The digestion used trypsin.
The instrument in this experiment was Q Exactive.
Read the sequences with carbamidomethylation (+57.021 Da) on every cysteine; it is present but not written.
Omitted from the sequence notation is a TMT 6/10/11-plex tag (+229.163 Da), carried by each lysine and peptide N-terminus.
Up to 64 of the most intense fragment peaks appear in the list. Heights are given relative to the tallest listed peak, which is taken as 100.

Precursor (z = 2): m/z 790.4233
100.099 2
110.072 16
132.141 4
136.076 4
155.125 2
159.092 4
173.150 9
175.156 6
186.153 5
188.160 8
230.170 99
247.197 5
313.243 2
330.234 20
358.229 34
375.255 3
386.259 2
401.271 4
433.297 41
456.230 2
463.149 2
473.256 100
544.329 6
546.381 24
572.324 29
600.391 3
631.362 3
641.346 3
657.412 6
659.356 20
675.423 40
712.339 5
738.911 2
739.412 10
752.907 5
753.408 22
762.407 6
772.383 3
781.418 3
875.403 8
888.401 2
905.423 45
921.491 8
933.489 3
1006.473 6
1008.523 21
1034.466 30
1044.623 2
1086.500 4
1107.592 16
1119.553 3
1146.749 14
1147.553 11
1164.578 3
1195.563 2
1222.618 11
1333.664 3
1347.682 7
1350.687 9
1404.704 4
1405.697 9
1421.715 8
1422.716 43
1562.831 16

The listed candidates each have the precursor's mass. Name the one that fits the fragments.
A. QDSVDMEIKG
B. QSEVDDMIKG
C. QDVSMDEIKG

Answer C: QDVSMDEIKG. b and y ion matches: 13 for A, 7 for B and 15 for C.

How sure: firm, 99%
Ions assigned: 230.170 intact tag; 330.234 a1+; 358.229 b1+; 433.297 y2+; 456.230 b2-NH3+; 463.149 internal-SMDE; 473.256 b2+; 544.329 a3+; 546.381 y3+; 572.324 b3+; 600.391 internal-EIK; 631.362 a4+; 641.346 b4-H2O+; 657.412 y4-H2O+; 659.356 b4+; 675.423 y4+; 752.907 b9++; 772.383 b5-H2O+; 781.418 precursor-H2O++; 888.401 b6-NH3+; 905.423 b6+; 921.491 y6+; 1006.473 a7+; 1008.523 y7+; 1034.466 b7+; 1107.592 y8+; 1119.553 a8+; 1147.553 b8+; 1222.618 y9+